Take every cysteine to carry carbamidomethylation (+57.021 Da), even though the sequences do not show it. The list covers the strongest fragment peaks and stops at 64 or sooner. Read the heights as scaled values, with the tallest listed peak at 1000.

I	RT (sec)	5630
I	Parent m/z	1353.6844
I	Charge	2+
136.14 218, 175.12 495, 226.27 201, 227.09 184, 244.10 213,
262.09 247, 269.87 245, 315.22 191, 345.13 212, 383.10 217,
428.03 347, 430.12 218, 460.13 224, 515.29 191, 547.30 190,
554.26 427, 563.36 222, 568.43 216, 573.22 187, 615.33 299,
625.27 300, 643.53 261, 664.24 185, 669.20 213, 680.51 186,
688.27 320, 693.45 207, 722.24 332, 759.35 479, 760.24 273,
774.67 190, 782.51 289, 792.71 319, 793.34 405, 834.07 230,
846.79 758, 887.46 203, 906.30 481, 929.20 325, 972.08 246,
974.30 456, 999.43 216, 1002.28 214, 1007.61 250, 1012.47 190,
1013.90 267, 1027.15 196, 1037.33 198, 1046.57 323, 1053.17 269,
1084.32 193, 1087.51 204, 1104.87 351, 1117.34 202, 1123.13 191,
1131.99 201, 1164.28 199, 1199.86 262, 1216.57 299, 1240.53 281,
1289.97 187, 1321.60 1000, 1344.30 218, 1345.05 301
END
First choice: AGDLAAM(+15.99)LTNLEPHDVLFIDEIHR
Estimated confidence: 99%
Could also be: -
Mods: oxidation on M7
Formula: C119H188N32O38S
Calculated mass: 2705.3483 Da
Precursor mass error: +2.2 ppm
Intensity explained: 27%
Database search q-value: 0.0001
Measured neutral mass: 2705.354 Da
Residues whose order the peaks leave open: A1-G2, L4-A5, M7-L8, T9-N10, P13-L17, E21-H23
Ion assignments: 175.12 (y1), 244.10 (b3), 428.03 (b5), 554.26 (y4), 669.20 (y5), 759.35 (b8), 760.24 (b8 isotope), 782.51 (y6), 929.20 (y7), 974.30 (b10), 1087.51 (b11), 1104.87 (y18 2+), 1216.57 (b12), 1289.97 (y22 2+), 1345.05 (precursor-H2O 2+)

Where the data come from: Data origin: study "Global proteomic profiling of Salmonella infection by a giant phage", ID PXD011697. Source species: Salmonella phage SPN3US. Recorded for this sample: material: cells; medium: M9CA medium with glucose. Digestion enzyme: trypsin. Spectra were acquired on Orbitrap Fusion Lumos. Fragment tolerance: 0.5 m/z.